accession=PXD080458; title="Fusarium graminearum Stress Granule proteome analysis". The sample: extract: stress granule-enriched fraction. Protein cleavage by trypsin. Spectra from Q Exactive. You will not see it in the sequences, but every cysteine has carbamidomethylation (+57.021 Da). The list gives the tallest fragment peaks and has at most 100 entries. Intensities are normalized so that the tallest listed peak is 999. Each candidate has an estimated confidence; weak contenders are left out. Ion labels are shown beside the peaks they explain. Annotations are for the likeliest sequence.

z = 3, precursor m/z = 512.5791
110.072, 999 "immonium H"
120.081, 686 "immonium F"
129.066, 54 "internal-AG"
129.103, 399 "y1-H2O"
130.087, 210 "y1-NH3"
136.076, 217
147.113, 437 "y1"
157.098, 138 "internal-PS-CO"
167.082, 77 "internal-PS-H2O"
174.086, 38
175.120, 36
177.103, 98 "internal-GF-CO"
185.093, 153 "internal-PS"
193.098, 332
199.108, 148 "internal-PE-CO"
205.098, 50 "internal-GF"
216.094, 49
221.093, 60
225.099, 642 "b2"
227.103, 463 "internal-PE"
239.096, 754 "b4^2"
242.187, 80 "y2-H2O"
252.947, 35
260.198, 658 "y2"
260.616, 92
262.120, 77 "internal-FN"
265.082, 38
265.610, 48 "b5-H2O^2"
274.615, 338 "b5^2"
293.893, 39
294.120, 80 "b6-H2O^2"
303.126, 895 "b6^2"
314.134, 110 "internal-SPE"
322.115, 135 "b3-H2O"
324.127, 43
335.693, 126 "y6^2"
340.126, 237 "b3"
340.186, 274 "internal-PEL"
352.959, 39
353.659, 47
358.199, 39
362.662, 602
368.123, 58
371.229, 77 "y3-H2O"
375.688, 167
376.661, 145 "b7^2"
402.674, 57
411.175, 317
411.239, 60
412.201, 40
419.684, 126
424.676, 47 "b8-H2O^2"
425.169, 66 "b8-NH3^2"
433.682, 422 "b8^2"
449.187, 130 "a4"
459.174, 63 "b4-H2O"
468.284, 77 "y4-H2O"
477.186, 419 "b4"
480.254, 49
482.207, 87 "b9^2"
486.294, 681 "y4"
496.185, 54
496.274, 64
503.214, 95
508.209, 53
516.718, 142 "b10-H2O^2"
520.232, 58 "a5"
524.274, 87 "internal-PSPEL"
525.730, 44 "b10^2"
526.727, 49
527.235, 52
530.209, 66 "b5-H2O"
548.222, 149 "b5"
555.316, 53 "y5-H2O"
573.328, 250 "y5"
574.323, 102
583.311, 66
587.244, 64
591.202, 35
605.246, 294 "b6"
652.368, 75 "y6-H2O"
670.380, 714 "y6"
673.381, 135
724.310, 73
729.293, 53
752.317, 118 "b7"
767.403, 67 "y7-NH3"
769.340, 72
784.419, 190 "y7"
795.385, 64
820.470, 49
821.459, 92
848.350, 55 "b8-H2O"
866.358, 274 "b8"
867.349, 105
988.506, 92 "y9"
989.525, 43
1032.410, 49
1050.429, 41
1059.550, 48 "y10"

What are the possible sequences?
HSDHAGFNPSPELK - 99%

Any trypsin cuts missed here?
The peptide contains none.

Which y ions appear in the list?
y1, y2, y4, y5, y6, y7, y9 and y10.

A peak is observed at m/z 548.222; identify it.
m/z: 548.222 | Ion: b5 | Description: the first 5 residues (HSDHA), charge 1+